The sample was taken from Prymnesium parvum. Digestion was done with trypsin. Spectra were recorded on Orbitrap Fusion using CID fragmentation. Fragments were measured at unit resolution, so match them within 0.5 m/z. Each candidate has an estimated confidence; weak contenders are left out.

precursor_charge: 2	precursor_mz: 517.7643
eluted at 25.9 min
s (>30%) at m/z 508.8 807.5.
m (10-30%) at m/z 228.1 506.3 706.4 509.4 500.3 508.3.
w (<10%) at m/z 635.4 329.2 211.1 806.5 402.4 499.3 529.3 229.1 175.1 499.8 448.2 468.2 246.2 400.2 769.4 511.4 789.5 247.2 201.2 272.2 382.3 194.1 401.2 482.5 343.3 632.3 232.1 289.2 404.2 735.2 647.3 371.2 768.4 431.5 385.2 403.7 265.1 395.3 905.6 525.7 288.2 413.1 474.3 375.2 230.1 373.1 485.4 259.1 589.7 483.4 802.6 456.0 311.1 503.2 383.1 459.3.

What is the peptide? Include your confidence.
VQTAEPAYR
Match confidence: high

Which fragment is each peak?
mz,ion
175.1,y1
506.3,y4
635.4,y5
706.4,y6
807.5,y7
468.2,y8^2+
228.1,b2
329.2,b3
400.2,b4
529.3,b5
789.5,y7-18
211.1,b2-17
382.3,b4-18
511.4,b5-18
508.8,precursor-18^2+

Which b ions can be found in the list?
b2, b3, b4 and b5.